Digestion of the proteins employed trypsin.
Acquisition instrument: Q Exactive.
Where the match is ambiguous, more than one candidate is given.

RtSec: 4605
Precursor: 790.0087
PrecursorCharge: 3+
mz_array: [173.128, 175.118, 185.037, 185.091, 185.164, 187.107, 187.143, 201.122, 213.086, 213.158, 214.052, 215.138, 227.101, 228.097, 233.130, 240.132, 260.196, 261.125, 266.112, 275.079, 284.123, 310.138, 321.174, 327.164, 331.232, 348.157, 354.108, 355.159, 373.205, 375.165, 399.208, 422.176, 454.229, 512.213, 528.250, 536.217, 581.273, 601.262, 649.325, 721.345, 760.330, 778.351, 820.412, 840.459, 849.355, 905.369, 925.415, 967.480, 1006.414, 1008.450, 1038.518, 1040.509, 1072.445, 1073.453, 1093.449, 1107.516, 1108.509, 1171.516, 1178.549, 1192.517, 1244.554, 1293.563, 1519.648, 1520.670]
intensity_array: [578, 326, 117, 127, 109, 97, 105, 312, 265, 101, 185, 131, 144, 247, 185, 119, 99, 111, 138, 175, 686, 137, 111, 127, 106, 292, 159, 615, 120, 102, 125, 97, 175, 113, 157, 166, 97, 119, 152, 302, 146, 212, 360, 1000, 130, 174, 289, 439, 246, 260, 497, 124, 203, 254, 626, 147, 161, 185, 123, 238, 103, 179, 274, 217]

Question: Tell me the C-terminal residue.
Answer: It is arginine (R).

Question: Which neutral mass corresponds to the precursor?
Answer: Using (m/z − 1.00728) × 3, the mass is 2367.004 Da.

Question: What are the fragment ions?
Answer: 175.118 y1, 399.208 y3, 528.250 y4, 905.369 y7, 1006.414 y8, 1093.449 y9, 1192.517 y10, 1293.563 y11, 1519.648 y13, 760.330 y13 2+, 201.122 b2, 348.157 b3, 849.355 b7, 173.128 a2, 375.165 internal-M(ox)IN

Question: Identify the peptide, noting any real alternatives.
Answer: TVM(ox)INC(cam)NPETVSTDFDESHR
Certainty: near certain
Runners-up: none found